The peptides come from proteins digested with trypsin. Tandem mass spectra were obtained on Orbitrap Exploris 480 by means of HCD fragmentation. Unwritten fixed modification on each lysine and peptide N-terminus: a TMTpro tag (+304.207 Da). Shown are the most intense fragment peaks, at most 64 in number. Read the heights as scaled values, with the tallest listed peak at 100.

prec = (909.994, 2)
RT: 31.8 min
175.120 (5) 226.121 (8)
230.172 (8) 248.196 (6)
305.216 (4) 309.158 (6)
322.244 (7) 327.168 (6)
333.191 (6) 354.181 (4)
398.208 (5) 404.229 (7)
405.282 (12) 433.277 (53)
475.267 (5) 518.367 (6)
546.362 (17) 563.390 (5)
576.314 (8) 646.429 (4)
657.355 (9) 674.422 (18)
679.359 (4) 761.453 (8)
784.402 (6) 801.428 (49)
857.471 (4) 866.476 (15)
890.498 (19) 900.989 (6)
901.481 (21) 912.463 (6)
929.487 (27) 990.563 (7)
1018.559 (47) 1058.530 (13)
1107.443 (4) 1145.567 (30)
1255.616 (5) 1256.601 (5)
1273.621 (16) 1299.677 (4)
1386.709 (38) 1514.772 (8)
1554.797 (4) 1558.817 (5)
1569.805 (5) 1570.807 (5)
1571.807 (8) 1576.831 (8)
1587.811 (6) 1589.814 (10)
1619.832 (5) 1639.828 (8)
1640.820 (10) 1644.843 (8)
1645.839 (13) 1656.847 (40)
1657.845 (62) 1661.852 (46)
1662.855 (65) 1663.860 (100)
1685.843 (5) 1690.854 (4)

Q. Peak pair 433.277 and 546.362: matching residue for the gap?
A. Gap 113.085: leucine or isoleucine (L/I), residue mass 113.084.

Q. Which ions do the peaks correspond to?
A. 333.19 y3 +ARS, 404.23 y4 +A, 475.27 y5 +A, 576.31 y6 +T, 801.43 y8 +PQ, 929.49 y9 +Q, 1058.53 y10 +E, 1145.57 y11 +S, 1273.62 y12 +Q, 1386.71 y13 +L, 433.28 b1 +Q, 546.36 b2 +L, 674.42 b3 +Q, 761.45 b4 +S, 890.50 b5 +E, 1018.56 b6 +Q, 857.47 b13^2, 784.40 y8-17, 912.46 y9-17, 1255.62 y12-18, 1256.60 y12-17, 405.28 a1, 518.37 a2, 646.43 a3, 990.56 a6, 900.99 precursor-18^2, 901.48 precursor-17^2, 226.12 internal QP, 309.16 internal PQT-18, 327.17 internal PQT, 354.18 internal QPQ, 398.21 internal PQTA, 305.22 tag ion

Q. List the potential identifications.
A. QLQSEQPQTAAARS (very strong)

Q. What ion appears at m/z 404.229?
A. It is y4 at m/z 404.229: the last 4 residues (AARS), charge 1+.

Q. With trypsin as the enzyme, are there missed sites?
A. missed=1; after R13.

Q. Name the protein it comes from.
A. V-type proton ATPase subunit H (Atp6v1h, Q8BVE3), residues 470 to 483.

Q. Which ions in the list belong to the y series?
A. y3, y4, y5, y6, y8, y9, y10, y11, y12 and y13.